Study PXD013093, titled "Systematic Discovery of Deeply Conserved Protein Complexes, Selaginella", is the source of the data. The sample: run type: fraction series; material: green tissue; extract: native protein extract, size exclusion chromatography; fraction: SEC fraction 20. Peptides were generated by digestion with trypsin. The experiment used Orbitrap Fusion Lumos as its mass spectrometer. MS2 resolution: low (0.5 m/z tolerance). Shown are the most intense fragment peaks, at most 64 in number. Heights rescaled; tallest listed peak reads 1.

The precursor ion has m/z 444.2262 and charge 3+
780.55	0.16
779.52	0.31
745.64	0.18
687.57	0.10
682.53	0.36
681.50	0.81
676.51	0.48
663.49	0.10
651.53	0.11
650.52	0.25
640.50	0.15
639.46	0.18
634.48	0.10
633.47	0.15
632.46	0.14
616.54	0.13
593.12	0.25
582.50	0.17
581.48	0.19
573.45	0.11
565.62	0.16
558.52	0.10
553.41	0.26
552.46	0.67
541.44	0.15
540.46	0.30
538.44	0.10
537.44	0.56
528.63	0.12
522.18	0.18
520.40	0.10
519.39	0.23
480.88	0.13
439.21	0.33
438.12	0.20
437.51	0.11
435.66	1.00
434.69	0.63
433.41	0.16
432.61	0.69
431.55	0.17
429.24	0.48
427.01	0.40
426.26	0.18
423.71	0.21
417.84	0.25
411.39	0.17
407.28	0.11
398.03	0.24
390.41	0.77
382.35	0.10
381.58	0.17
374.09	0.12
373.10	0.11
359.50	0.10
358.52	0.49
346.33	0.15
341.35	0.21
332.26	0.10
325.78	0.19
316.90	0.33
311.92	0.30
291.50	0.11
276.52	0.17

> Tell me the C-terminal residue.
Lysine (K).

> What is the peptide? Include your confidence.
{"NHPTSLELYEK": 0.99}

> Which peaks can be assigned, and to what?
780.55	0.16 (b7 isotope)
779.52	0.31 (b7)
745.64	0.18 (?)
687.57	0.10 (?)
682.53	0.36 (y5 isotope)
681.50	0.81 (y5)
676.51	0.48 (?)
663.49	0.10 (?)
651.53	0.11 (b6 isotope)
650.52	0.25 (b6)
640.50	0.15 (?)
639.46	0.18 (?)
634.48	0.10 (?)
633.47	0.15 (?)
632.46	0.14 (b6-H2O)
616.54	0.13 (?)
593.12	0.25 (b10^2+)
582.50	0.17 (?)
581.48	0.19 (?)
573.45	0.11 (?)
565.62	0.16 (?)
558.52	0.10 (?)
553.41	0.26 (y4 isotope)
552.46	0.67 (y4)
541.44	0.15 (?)
540.46	0.30 (y9^2+)
538.44	0.10 (b5 isotope)
537.44	0.56 (b5)
528.63	0.12 (b9^2+)
522.18	0.18 (?)
520.40	0.10 (?)
519.39	0.23 (b5-H2O or b9-H2O^2+)
480.88	0.13 (?)
439.21	0.33 (y3)
438.12	0.20 (?)
437.51	0.11 (?)
435.66	1.00 (?)
434.69	0.63 (?)
433.41	0.16 (?)
432.61	0.69 (?)
431.55	0.17 (?)
429.24	0.48 (?)
427.01	0.40 (?)
426.26	0.18 (?)
423.71	0.21 (?)
417.84	0.25 (?)
411.39	0.17 (?)
407.28	0.11 (?)
398.03	0.24 (y6^2+)
390.41	0.77 (b7^2+)
382.35	0.10 (?)
381.58	0.17 (?)
374.09	0.12 (?)
373.10	0.11 (?)
359.50	0.10 (?)
358.52	0.49 (?)
346.33	0.15 (?)
341.35	0.21 (y5^2+)
332.26	0.10 (b3-NH3 or y5-H2O^2+)
325.78	0.19 (b6^2+)
316.90	0.33 (?)
311.92	0.30 (?)
291.50	0.11 (?)
276.52	0.17 (?)

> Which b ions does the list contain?
b5, b6, b7, b9 and b10.

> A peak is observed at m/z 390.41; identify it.
The ion b7^2+ gives the peak at m/z 390.41; it corresponds to the first 7 residues (NHPTSLE), charge 2+.

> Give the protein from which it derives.
2-oxoglutarate dehydrogenase, mitochondrial (SELMODRAFT_93779, D8RHR0), residues 473 to 483; it is shared, with other genes numbering 1.